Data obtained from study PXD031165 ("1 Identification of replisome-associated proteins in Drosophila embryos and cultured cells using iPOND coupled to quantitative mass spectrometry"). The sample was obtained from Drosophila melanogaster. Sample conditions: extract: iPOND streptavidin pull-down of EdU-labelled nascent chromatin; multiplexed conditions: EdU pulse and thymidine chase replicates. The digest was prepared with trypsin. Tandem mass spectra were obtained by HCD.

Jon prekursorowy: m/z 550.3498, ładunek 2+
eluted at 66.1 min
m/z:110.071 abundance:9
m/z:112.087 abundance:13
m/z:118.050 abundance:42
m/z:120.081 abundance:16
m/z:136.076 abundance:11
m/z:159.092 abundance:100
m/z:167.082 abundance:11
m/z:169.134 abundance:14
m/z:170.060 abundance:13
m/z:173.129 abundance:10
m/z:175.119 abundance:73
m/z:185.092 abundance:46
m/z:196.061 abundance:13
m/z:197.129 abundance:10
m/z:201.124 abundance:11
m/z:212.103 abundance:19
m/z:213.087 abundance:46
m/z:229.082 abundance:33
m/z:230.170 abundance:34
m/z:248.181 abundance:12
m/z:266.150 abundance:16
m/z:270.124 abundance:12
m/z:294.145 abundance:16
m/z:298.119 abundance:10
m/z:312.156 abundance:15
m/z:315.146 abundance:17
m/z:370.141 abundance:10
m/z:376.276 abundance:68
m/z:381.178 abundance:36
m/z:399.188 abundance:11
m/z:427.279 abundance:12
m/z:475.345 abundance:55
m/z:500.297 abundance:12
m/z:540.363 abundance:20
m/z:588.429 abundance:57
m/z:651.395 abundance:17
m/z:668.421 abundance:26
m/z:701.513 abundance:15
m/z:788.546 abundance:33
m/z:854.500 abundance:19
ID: DPVSILVK[+229.1629] (near certain, 99%)
Elemental formula: C48[13C]4H91N10[15N]O14
Mass error: -0.1 ppm
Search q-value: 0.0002
Residues whose order the peaks leave open: D1-P2
Assigned peaks:
185.092: a2
213.087: b2
230.170: cleaved tag
294.145: b3-H2O
312.156: b3
376.276: y1
381.178: b4-H2O
399.188: b4
475.345: y2
588.429: y3
701.513: y4
788.546: y5